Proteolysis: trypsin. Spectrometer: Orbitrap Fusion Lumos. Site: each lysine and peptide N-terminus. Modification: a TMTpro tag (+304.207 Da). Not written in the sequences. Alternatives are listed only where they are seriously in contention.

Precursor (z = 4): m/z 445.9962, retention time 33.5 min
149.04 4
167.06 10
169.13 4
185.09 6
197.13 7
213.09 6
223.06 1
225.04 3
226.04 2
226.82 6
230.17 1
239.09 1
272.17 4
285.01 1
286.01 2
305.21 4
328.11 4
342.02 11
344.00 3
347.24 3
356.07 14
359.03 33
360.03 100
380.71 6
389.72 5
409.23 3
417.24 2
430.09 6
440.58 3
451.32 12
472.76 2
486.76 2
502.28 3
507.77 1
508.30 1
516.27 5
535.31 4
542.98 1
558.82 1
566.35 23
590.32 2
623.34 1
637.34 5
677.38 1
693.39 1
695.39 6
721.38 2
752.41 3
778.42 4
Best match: REEPQSIEVHPR
Certainty: highly likely
Mods: only the fixed ones
Calculated monoisotopic mass: 1779.9552 Da
Precursor mass error: +0.3 ppm
Backbone bonds with an ion: 6 of 11
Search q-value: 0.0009
Ion assignments: 272.17 [y2] | 305.21 [tag ion] | 409.23 [y3] | 472.76 [b5^2] | 508.30 [y4] | 516.27 [b6^2] | 637.34 [y5]